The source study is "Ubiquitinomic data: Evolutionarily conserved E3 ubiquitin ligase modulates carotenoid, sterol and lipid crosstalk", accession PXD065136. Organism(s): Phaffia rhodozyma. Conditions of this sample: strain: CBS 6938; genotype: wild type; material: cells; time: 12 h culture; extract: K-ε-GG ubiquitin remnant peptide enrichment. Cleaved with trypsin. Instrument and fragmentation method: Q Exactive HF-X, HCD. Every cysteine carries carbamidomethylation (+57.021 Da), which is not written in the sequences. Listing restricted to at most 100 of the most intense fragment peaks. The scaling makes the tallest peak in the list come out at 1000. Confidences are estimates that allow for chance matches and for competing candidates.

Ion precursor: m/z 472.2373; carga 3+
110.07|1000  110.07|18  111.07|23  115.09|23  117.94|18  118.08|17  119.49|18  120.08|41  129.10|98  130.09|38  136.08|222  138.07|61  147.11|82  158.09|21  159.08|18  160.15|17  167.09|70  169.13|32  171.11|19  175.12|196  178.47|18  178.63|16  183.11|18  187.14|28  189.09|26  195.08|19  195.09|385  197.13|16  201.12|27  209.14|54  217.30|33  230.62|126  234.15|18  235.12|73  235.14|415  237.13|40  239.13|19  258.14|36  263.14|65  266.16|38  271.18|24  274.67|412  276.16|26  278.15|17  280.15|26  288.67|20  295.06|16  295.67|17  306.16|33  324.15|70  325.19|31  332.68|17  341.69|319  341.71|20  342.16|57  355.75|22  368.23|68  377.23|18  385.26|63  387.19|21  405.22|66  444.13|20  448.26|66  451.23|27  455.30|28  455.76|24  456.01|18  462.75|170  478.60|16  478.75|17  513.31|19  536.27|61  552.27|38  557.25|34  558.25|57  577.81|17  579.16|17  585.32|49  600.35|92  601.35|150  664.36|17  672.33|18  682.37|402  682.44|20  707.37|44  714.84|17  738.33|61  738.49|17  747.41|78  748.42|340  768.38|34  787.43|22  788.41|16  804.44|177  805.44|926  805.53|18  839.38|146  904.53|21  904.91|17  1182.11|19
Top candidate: HKNPVTGEFEEK
Probability: 99%
Could also be: none found
Calculated mass: 1413.6888 Da
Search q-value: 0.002
Observed mass: 1413.690 Da
Order taken from the database: H1-P4, G7-E8, F9-E10
Fragment matches: 110.07 Imm-H, 120.08 Imm-F, 129.10 y1-H2O, 130.09 y1-NH3, 147.11 y1, 230.62 b4-NH3 2+, 239.13 b4 2+, 258.14 y2-H2O, 276.16 y2, 280.15 b5-NH3 2+, 288.67 b5 2+, 387.19 y3-H2O, 552.27 y4, 738.33 y6, 839.38 y7